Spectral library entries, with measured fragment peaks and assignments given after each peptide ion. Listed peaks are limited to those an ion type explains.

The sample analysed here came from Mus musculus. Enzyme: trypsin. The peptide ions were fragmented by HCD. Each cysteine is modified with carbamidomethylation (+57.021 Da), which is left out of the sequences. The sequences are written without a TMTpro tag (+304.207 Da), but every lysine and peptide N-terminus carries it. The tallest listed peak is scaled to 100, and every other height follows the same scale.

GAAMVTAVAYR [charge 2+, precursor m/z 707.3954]
136.0757 20 Y immonium
158.0924 18 y1-NH3
175.1190 100 y1
305.2142 12 whole tag
321.1559 31 y2-NH3
338.1823 8 y2
362.2357 24 b1
392.1929 20 y3-NH3
405.2786 9 a2
433.2734 31 b2
504.3106 39 b3
508.2879 11 y4
579.3268 14 y5
635.3514 62 b4
680.3729 22 y6
698.3906 29 prec-H2O(2+)
734.4197 52 b5
779.4406 23 y7
817.4557 12 b6-H2O
835.4672 34 b6
888.4946 19 b7-H2O
906.5046 50 b7
910.4818 33 y8
981.5188 53 y9
1005.5727 51 b8
1052.5559 33 y10
1076.6094 51 b9
Confidence in the match: 99%

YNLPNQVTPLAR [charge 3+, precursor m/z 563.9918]
136.0757 3 Y immonium
175.1190 11 y1
184.1080 4 int(PN-CO)
199.1077 6 int(TP)
212.1030 23 int(PN)
228.6504 4 y4(2+)
229.1296 13 y2-NH3
243.1089 4 int(NQ)
305.2140 4 whole tag
340.1616 19 int(PNQ)
439.2661 5 y4-NH3
456.2931 29 y4
468.2783 15 b1
489.7721 5 y9-NH3(2+)
498.2853 12 y9(2+)
554.3262 5 a2
557.3407 56 y5
582.3214 84 b2
656.4089 42 y6
667.4116 25 a3
678.3774 3 b3-NH3
695.4055 100 b3
767.4411 8 y7-NH3
784.4674 23 y7
881.4835 7 y8-NH3
898.5107 26 y8
906.5023 7 b5
978.5370 9 y9-NH3
995.5625 23 y9
1034.5614 4 b6
Confidence in the match: 99%

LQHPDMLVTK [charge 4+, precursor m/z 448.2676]
185.0921 3 int(PD-CO)
213.0870 30 int(PD)
226.1635 2 y1(2+)
235.1187 2 int(HP)
247.0747 2 int(DM)
267.6824 5 y2-H2O(2+)
276.6877 15 y2(2+)
305.2140 11 whole tag
317.2169 4 y3-H2O(2+)
342.2121 18 b3(2+)
344.1274 23 int(PDM)
350.1463 2 int(HPD)
373.7585 2 y4-H2O(2+)
390.3042 2 a1
418.2990 13 b1
443.7679 4 prec-H2O(4+)
451.3206 72 y1
457.2116 5 int(PDML)
513.7725 100 b6(2+)
518.3613 2 a2
534.3580 6 y2-H2O
545.3188 4 y7-H2O(2+)
546.3580 46 b2
552.3685 92 y2
570.3143 59 b7(2+)
619.8481 6 b8(2+)
633.4261 16 y3-H2O
651.4375 5 y3
655.4219 10 a3
683.4171 43 b3
746.5093 6 y4-H2O
877.5495 2 y5-H2O
1026.5350 2 b6
Confidence in the match: 99%